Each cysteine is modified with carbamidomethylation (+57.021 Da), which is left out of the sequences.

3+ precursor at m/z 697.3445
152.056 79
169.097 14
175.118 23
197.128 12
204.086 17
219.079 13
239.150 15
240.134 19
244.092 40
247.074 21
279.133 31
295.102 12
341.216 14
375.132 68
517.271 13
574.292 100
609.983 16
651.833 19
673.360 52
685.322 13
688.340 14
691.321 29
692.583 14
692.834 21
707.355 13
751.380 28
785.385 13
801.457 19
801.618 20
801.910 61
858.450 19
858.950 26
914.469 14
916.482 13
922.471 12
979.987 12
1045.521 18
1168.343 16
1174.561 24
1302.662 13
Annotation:
- 175.118: y1
- 517.271: y5
- 574.292: y6
- 673.360: y7
- 801.457: y8
- 916.482: y9
- 1045.521: y10
- 1302.662: y12
- 651.833: y12^2
- 751.380: y14^2
- 801.910: y15^2
- 858.450: y16^2
- 922.471: y17^2
- 979.987: y18^2
- 247.074: b2
- 375.132: b3
- 279.133: y6-NH3^2
- 707.355: y13-NH3^2
- 219.079: a2
- 244.092: int(DQ)
- 858.950: y16^2 M+1
Possible sequences:
- MDQITAQKEEDKVGGTPSR 0.99
PTMs: none; Matched intensity: 62%; Order taken from the database: A6-Q7, K8-E9, G15-S18

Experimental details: Enzyme: trypsin. Tandem mass spectra were obtained by HCD.